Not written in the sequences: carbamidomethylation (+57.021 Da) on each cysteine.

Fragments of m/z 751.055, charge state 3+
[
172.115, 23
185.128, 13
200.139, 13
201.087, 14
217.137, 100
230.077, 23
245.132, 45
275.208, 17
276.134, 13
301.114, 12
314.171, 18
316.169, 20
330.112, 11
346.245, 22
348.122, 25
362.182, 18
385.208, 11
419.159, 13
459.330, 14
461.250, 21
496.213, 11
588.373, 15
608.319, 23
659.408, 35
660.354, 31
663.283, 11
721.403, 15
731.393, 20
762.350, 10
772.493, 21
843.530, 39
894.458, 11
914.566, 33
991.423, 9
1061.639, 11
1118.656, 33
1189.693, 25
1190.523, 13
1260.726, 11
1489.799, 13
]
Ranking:
1) MLAEM(+15.99)AVNDAAGFAALAEIAKK	very strong, 99%
Modified residues: oxidation on M5; Theoretical neutral mass: 2250.1388 Da; Species: Roseburia intestinalis; Residues the ladder does not order: M1-L2, E4-A6, N8-D9
Labelled peaks:
185.128: int LA
200.139: int AK
201.087: int AE
217.137: a2
230.077: int ND
245.132: b2
275.208: y2
276.134: int AGF
301.114: int NDA
314.171: int LAE
316.169: b3
330.112: int AEM(+15.99)-H2O
346.245: y3
348.122: int AEM(+15.99)
385.208: int ALAE
419.159: int AEM(+15.99)A
459.330: y4
588.373: y5
659.408: y6
663.283: b6
762.350: b7
772.493: y7
843.530: y8
914.566: y9
991.423: b9
1061.639: y10
1118.656: y11
1189.693: y12
1190.523: b12
1260.726: y13
1489.799: y15

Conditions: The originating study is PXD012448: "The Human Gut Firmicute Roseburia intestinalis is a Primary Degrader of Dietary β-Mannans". The sample originates from Roseburia intestinalis L1-82. Experimental condition: strain: L1-82; genome: PRJNA30005; medium: YCFA with 0.5% acetylated galactoglucomannan; time: mid-exponential phase. The proteins underwent trypsin digestion. Run on Q Exactive, fragmented with HCD.